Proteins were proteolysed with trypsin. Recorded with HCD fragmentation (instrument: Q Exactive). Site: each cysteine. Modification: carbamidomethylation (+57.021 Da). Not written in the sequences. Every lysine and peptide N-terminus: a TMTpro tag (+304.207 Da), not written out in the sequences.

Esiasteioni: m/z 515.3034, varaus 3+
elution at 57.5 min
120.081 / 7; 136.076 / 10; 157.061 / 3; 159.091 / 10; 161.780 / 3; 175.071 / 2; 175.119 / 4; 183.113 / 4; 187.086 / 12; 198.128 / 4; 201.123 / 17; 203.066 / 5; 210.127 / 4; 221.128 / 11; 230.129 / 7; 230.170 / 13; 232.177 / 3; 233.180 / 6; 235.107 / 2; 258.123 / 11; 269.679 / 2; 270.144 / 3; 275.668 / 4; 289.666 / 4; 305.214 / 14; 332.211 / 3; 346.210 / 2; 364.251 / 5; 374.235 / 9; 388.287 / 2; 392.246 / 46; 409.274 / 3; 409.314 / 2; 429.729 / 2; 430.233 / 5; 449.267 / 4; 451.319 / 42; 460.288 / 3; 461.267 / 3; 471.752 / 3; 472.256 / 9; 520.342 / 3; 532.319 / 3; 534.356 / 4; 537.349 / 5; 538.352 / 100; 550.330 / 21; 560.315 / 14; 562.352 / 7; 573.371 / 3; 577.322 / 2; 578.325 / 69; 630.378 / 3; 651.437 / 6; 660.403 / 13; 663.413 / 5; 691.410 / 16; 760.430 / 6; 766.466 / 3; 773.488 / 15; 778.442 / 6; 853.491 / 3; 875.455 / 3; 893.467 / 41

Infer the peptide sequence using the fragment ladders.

The neutral mass is 1542.888 Da for the 3+ precursor at m/z 515.3034.

Beginning at water plus a proton (19.018), read the y ions from the C-terminus:
y1 451.319: +432.301 = K(+304.21)
y2 538.352: +87.033 = S
y3 651.437: +113.085 = L/I
y4 766.466: +115.029 = D
y5 853.491: +87.025 = S
From the end of the y ladder to the whole peptide (MH+): 690.40 = a gap, left open

b series | from N-terminus | start H+ (1.007):
b1 392.246: +391.239 = S with the terminal +304.21
b2 578.325: +186.079 = W
b3 691.410: +113.085 = L/I
b4 778.442: +87.032 = S
b5 893.467: +115.025 = D
Last b ion to MH+ minus water: 632.42 = a gap, left open

Spectrum assigned to SWLSDISK (calc. 1542.890 Da). Caveat: nothing in these steps tells L from I.

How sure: confident
What each peak is: 159.091: imm W, 175.071: internal SD-CO, 183.113: internal LS-H2O, 201.123: internal LS, 203.066: internal SD, 269.679: y2²⁺, 305.214: tag ion, 364.251: a1, 392.246: b1, 451.319: y1, 520.342: y2-H2O, 538.352: y2, 550.330: a2, 560.315: b2-H2O, 578.325: b2, 651.437: y3, 663.413: a3, 691.410: b3, 760.430: b4-H2O, 766.466: y4, 778.442: b4, 853.491: y5, 875.455: b5-H2O, 893.467: b5